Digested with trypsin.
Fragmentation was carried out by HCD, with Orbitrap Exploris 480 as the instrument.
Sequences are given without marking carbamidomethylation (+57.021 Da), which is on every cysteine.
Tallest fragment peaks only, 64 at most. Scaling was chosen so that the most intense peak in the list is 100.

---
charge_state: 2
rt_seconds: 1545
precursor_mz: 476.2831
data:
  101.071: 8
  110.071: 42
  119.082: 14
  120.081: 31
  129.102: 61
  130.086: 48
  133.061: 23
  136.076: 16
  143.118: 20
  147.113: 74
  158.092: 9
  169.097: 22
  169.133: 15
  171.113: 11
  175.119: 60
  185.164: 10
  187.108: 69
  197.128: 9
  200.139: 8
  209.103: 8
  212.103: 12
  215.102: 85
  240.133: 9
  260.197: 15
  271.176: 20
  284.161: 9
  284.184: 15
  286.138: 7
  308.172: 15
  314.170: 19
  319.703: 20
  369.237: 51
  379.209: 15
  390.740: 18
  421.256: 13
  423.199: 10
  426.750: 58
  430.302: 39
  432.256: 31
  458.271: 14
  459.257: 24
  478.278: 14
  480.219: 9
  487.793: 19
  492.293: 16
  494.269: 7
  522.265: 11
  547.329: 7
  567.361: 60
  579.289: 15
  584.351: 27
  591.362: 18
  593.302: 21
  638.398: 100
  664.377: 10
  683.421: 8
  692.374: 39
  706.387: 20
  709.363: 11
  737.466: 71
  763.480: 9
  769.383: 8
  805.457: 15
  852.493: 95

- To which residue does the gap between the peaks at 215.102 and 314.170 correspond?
  The gap comes to 99.068. The residue that fits is valine (V), residue mass 99.068.

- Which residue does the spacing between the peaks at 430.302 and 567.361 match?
  Here the gap is 137.059, a match for histidine (H) with its residue mass of 137.059.

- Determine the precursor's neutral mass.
  Applying (m/z − 1.00728) × 2 yields 950.552 Da.

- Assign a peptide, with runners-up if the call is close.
  VDVAHGLIK (confidence 0.99)

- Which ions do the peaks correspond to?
  147.113 y1
260.197 y2
430.302 y4
567.361 y5
284.184 y5++
638.398 y6
319.703 y6++
737.466 y7
369.237 y7++
852.493 y8
426.750 y8++
215.102 b2
314.170 b3
522.265 b5
579.289 b6
692.374 b7
805.457 b8
129.102 y1-H2O
130.086 y1-NH3
187.108 a2
494.269 a5
664.377 a7
143.118 internal VA-CO
171.113 internal VA
209.103 internal AH
286.138 internal DVA
308.172 internal VAH
379.209 internal AHGL
421.256 internal HGLI
423.199 internal DVAH
110.071 Imm-H

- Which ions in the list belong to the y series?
  y1, y2, y4, y5, y6, y7 and y8.